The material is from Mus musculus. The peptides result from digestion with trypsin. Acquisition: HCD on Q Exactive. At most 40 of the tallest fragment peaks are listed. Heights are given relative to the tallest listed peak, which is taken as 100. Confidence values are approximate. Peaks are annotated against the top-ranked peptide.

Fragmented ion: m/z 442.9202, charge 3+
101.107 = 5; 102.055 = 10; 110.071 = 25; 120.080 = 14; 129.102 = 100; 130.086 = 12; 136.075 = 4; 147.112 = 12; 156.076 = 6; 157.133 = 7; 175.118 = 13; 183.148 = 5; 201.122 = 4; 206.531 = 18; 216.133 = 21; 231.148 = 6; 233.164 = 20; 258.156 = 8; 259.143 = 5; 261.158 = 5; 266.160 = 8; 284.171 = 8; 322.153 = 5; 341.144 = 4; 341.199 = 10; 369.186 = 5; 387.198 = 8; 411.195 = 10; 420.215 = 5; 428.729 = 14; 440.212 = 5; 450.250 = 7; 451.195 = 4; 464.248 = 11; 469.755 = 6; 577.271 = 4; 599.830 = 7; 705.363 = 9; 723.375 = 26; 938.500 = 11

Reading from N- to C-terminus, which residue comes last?
It is lysine (K).

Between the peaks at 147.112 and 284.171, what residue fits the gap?
The gap equals 137.059 and corresponds to histidine (H), which has a residue mass of 137.059.

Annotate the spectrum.
147.112 is y(1)+; 284.171 is y(2)+; 723.375 is y(6)+; 938.500 is y(8)+; 469.755 is y(8)++; 599.830 is y(10)++; 129.102 is y(1)-H2O+; 130.086 is y(1)-NH3+; 266.160 is y(2)-H2O+; 705.363 is y(6)-H2O+; 258.156 is b(2)-H2O+; 259.143 is b(2)-NH3+; 464.248 is b(8)-NH3++; 101.107 is a(1)+; 341.144 is internal-PNE; 440.212 is internal-PNEV; 577.271 is internal-PNEVH; 102.055 is imm E; 110.071 is imm H; 120.080 is imm F

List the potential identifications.
KFISKPNEVHK
Assignment confidence: secure, 99%

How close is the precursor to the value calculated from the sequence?
Theoretical m/z 442.9225; mass error -5.1 ppm.

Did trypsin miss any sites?
Cleavage was missed after K1, for a total of 1.

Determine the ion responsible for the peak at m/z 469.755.
m/z 469.755 corresponds to y(8)++, i.e. the last 8 residues (SKPNEVHK), charge 2+.